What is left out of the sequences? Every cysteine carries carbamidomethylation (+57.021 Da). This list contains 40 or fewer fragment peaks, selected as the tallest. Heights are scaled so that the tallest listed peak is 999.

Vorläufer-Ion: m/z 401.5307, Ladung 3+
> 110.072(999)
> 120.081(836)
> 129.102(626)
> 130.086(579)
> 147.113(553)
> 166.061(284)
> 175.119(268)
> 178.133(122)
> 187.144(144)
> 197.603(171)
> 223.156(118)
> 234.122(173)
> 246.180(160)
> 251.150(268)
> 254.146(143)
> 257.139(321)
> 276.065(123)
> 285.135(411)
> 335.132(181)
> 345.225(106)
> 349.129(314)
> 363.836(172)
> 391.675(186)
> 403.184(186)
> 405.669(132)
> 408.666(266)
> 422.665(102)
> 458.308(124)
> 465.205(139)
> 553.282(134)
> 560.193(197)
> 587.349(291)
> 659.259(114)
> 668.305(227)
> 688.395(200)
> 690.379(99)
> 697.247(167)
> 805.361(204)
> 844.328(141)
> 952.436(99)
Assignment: LHFHDCFVK, secure
Elemental formula: C56H79N15O13S | Monoisotopic mass: 1201.5702 Da | Precursor error: +0.0 ppm | Explained intensity: 63% | Bonds covered: 8 of 8 | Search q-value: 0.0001 | Neutral mass: 1201.570 Da | Stretches of unproven order: none
Labelled peaks: 110.072: imm(H), 120.081: imm(F), 129.102: y1-H2O, 130.086: y1-NH3, 147.113: y1, 285.135: int HF, 257.139: int HF-CO, 251.150: b2, 668.305: y5, 805.361: y6, 560.193: int FHDC, 403.184: y6++, 363.836: y8+++, 246.180: y2, 553.282: y4, 405.669: b6++, 276.065: int DC, 223.156: a2, 952.436: y7

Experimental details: Protein digestion was performed with trypsin. Measured on Q Exactive.